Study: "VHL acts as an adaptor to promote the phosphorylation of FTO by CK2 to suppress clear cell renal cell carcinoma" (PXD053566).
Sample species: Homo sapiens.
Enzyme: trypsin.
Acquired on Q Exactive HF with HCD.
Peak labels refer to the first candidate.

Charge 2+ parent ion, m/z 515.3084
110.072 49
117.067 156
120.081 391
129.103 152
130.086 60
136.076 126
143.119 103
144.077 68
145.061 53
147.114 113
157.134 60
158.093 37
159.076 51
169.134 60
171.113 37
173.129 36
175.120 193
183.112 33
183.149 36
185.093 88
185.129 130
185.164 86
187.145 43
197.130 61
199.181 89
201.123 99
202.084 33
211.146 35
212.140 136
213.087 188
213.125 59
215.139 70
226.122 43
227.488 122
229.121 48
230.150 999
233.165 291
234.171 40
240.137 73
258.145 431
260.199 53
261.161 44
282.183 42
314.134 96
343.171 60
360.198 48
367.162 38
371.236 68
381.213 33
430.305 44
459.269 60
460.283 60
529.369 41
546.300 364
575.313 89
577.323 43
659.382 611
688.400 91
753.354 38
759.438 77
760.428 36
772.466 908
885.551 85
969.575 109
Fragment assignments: a1 117.067; b1 145.061; y1-NH3 158.093; int(LS-CO) 173.129; y1 175.120; int(LS-H2O) 183.112; int(LS) 201.123; a2 230.150; b2-H2O 240.137; b2 258.145; y3-NH3 343.171; y3 360.198; y4 459.269; y5 546.300; y6 659.382; y7 772.466; y8 885.551
Top candidate: (cam)-SLLLSVNAR
Certainty: moderate, 80%